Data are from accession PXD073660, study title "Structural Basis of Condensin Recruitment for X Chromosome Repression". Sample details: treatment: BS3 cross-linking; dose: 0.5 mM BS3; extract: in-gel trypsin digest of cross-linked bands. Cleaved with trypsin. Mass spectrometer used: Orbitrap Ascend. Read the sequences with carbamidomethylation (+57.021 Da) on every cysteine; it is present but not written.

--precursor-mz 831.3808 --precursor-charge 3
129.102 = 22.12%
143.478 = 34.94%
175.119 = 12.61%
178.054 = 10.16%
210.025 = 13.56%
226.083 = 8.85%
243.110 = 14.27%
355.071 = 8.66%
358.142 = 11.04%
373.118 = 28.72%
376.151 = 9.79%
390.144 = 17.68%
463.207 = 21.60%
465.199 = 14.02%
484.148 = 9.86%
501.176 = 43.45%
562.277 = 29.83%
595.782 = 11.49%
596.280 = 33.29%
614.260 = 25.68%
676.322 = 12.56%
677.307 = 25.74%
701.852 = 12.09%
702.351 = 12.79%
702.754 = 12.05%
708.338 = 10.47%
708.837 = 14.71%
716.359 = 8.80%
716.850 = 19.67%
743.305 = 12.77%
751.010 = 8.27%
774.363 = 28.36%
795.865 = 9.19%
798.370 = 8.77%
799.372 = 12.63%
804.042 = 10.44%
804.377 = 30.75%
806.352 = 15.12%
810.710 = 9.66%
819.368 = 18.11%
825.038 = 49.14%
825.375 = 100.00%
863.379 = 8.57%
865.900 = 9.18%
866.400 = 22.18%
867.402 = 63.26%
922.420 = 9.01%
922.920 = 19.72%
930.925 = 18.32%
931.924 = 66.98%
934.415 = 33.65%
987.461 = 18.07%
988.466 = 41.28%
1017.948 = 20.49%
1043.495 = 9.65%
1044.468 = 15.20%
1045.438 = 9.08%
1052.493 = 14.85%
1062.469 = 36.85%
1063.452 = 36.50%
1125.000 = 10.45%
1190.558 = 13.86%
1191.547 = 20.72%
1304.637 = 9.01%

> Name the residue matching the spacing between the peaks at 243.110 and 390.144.
The distance between the peaks is 147.034, which fits the residue mass of methionine (M) with oxidation, 147.035.

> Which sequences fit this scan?
  QNM[+15.9949]QLEWDQLKEQENVCQR 0.98

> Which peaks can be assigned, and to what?
825.375 = parent-H2O+++, 501.176 = b4-NH3, 1062.469 = y8, 562.277 = y4, 373.118 = b3-NH3, 614.260 = b5-NH3, 463.207 = y3, 922.920 = y14-NH3++, 390.144 = b3, 243.110 = b2, 1190.558 = y9, 743.305 = b6-NH3, 175.119 = y1, 676.322 = y5, 595.782 = y9++, 1043.495 = y16-NH3++, 1045.438 = y8-NH3, 922.420 = y14-H2O++, 226.083 = b2-NH3, 716.359 = y11++

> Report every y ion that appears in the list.
y1, y3, y4, y5, y8, y9 and y11.